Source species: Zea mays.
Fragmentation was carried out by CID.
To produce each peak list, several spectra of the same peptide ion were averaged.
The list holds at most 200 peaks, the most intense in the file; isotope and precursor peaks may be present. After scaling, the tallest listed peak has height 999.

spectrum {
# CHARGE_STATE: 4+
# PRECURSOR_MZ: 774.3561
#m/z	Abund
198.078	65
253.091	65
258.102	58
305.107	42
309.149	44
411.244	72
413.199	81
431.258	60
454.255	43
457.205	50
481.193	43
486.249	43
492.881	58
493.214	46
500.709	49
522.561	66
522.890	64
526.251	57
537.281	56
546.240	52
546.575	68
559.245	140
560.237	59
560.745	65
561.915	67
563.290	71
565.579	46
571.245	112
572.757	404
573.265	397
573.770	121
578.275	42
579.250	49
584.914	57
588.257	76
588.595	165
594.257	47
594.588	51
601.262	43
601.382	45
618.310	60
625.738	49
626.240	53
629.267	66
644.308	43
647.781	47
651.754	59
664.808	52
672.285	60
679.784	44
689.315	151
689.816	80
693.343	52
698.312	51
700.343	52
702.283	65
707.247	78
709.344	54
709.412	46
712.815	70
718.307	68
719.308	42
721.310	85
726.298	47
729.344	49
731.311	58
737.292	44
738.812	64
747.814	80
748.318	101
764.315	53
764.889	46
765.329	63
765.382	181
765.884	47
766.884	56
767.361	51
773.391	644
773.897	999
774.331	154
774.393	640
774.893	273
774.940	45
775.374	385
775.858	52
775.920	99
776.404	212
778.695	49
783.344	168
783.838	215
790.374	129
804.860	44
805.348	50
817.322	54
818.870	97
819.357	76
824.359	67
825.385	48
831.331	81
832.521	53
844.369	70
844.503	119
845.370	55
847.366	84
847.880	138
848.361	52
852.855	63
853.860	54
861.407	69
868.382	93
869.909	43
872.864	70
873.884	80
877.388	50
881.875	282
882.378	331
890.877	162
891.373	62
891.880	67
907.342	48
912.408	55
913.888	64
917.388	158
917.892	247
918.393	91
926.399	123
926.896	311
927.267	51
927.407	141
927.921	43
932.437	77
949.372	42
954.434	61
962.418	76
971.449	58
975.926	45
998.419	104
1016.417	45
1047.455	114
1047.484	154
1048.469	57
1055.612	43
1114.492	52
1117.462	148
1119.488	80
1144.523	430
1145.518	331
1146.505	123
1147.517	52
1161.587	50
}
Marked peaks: y(6) = 790.374, y(7) = 861.407, y(8) = 932.437, y(9) = 1047.484, y(10) = 1144.523, y(10)^2 = 572.757, y(15)^2 = 765.382, b(4) = 413.199, b(6) = 629.267, b(15)^2 = 747.814, b(16)^2 = 783.344, b(16)^3 = 522.561, b(17)^2 = 818.870, b(17)^3 = 546.240, b(18)^2 = 847.366, b(19)^2 = 890.877, b(19)^3 = 594.257, b(20)^2 = 926.399, b(21)^2 = 975.926, b(24)^2 = 1117.462, y(7)-NH3 = 844.369, y(14)-NH3^2 = 721.310, b(8)-H2O = 805.348, b(12)-H2O^2 = 601.262, b(15)-H2O^2 = 738.812, b(19)-H2O^2 = 881.875, b(20)-H2O^2 = 917.388, b(20)-NH3^2 = 917.892, internal N[Deamidated]AA = 258.102, b(16)^3+i = 522.890, b(17)^3+i = 546.575, y(10)^2+i = 573.265, y(10)^2+2i = 573.770, b(19)^3+i = 594.588, b(15)^2+i = 748.318, y(15)^2+i = 765.884, b(16)^2+i = 783.838, y(7)-NH3+i = 845.370, b(18)^2+i = 847.880, b(19)-H2O^2+i = 882.378, b(19)^2+i = 891.373, b(19)^2+2i = 891.880, b(20)-NH3^2+i = 918.393, y(10)+i = 1145.518, y(10)+2i = 1146.505, y(10)+3i = 1147.517
Putative peptide: SPLDTN[Deamidated]GHGTHTSSTAAGSAVPN[Deamidated]AAFFDYAK, probability 90%
Modifications: deamidation on N6 and deamidation on N23; Chemical formula: C134H196N36O49; Theoretical neutral mass: 3093.3952 Da; Explained intensity: 39%; Bonds covered: 13 of 30; Order taken from the database: S1-D4, T5-N6, G7-T15, F26-K31